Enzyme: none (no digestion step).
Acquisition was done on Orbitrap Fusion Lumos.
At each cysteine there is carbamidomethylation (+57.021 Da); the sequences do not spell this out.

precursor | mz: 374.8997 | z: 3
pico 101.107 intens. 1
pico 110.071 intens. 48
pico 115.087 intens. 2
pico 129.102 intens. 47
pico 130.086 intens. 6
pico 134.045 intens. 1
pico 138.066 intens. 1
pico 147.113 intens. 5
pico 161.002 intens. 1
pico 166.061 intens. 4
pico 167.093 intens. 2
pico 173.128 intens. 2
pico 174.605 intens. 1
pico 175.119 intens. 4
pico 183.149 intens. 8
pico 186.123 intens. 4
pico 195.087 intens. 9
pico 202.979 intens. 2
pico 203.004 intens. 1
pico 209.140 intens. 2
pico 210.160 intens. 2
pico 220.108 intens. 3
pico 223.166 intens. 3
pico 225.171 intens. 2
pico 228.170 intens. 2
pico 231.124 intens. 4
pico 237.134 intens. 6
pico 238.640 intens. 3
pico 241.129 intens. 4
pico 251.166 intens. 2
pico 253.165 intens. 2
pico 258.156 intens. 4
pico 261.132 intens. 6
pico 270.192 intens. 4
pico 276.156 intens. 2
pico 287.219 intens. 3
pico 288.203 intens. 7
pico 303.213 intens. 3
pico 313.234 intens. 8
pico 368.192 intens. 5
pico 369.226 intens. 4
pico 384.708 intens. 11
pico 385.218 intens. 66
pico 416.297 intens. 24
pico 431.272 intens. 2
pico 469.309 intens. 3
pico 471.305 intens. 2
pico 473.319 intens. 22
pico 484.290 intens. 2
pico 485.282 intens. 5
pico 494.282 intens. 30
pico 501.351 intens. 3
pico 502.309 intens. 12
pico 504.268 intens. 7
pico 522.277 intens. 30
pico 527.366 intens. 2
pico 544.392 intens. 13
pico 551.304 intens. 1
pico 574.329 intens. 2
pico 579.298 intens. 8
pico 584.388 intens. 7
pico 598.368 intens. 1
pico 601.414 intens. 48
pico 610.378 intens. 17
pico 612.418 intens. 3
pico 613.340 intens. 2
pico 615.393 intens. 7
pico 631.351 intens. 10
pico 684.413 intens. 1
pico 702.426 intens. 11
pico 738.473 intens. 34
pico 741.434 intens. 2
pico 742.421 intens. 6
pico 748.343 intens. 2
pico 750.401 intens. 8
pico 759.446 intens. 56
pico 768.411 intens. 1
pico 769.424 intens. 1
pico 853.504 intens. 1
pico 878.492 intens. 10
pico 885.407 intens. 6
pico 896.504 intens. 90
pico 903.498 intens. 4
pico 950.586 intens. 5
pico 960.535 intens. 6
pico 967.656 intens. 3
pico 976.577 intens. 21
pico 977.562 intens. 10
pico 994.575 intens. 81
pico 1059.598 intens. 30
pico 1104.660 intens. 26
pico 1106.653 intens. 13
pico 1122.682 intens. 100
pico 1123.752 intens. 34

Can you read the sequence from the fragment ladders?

The precursor m/z of 374.8997 at charge 3+ translates to a neutral mass of 1121.677 Da.

With water plus a proton (19.018) as the starting point, the y ladder from the C-terminus reads:
y1 147.113: +128.095 = K
y2 303.213: +156.100 = R
y3 416.297: +113.084 = L/I
y4 544.392: +128.095 = K
y5 601.414: +57.022 = G
y6 738.473: +137.059 = H
y7 853.504: +115.031 = D
Step from the final y ion to the whole peptide (MH+): 269.18 = a gap, perhaps L/I + R

b series, read from the N-terminus, starting from a proton (1.007):
b2 270.192: +269.185 = a gap, perhaps L/I + R
b3 385.218: +115.026 = D
b4 522.277: +137.059 = H
b5 579.298: +57.021 = G
b? 976.577: +397.279 = a gap, left open
Delta (MH+ - H2O - last b): 128.10 = K

Putting the steps together: [gap 269.185]DHGKLRK. This is not a full sequence. Each L may be isoleucine.

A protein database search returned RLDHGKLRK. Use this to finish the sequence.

269.185: RL, 269.185 by calculation
Whole peptide: calculated 1121.678 Da, measured 1121.677.

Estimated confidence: almost certain, 99%
Assignments: immonium K 101.107; immonium H 110.071; y1-H2O 129.102; y1-NH3 130.086; y1 147.113; b2-NH3 253.165; b2 270.192; y2 303.213; b3-NH3 368.192; precursor-NH3+++ 369.226; b3 385.218; y3 416.297; a4 494.282; b4-H2O 504.268; b4 522.277; y4-NH3 527.366; y4 544.392; a5 551.304; b5 579.298; y5-NH3 584.388; y5 601.414; y6 738.473; y7 853.504; b8 976.577; precursor 1122.682
Looks chimeric with: KVHGSLARAGK, charge 3, m/z 375.23; its peaks: b2 228.170; y4 431.272; y5 502.309; y6 615.393; y7 702.426; y8 759.446; y9 896.504; b10 977.562